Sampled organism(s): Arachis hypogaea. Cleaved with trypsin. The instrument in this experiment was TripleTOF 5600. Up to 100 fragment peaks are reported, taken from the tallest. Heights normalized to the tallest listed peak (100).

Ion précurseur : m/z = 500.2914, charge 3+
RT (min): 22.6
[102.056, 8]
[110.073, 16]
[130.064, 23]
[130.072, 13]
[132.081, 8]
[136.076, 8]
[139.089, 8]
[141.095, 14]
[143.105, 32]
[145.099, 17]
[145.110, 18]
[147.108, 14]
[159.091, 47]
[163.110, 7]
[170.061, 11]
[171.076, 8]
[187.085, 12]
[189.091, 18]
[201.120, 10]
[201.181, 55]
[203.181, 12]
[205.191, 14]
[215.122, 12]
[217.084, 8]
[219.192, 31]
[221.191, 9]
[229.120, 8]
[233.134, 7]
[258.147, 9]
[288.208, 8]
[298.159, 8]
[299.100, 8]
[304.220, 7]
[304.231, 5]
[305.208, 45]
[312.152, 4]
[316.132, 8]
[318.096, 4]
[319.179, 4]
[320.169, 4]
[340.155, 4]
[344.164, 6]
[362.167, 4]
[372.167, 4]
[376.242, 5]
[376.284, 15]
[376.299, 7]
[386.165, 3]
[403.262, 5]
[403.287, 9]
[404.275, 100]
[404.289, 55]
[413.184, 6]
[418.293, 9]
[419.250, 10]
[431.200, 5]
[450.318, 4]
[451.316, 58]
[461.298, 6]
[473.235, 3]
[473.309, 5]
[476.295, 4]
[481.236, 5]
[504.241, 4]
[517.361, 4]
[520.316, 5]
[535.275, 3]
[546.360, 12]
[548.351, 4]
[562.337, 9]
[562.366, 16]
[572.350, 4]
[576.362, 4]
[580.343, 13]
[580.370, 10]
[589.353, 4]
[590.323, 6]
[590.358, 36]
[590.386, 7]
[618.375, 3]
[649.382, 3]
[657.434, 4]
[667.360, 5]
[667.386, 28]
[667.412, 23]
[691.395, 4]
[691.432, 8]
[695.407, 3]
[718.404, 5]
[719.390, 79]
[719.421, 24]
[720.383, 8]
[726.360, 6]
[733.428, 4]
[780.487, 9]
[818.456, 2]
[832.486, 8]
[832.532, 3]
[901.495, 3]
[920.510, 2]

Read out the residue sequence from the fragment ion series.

For precursor m/z 500.2914 and charge 3+: neutral mass 1497.852 Da.

In the y series, reading runs from the C-terminus and begins at water plus a proton (19.018):
y1 451.316: +432.298 = K(+304.21)
y2 580.370: +129.054 = E
y3 667.386: +87.016 = S
y4 780.487: +113.101 = L/I
MH+ - last y ion: 718.37 = an unresolved gap

b series, read from the N-terminus, starting from a proton (1.007):
b1 404.275: +403.268 = V with the terminal +304.21
b2 590.358: +186.083 = W
b3 719.390: +129.032 = E
b4 832.486: +113.096 = L/I
Beyond the last b ion, up to the whole peptide (MH+, less water): 648.36 = an unresolved gap

The matched sequence, [iTRAQ8plex]-VWEISEK[iTRAQ8plex], has a theoretical mass of 1497.865 Da. Note that the steps do not separate L from I.

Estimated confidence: 99%
What each peak is:
mz,ion
451.316,y(1)
580.370,y(2)
667.386,y(3)
780.487,y(4)
404.275,b(1)
590.358,b(2)
719.390,b(3)
832.486,b(4)
562.337,y(2)-H2O
649.382,y(3)-H2O
572.350,b(2)-H2O
901.495,b(5)-H2O
376.284,a(1)
562.366,a(2)
691.395,a(3)
102.056,imm E
159.091,imm W
305.208,tag ion
720.383,b(3) isotope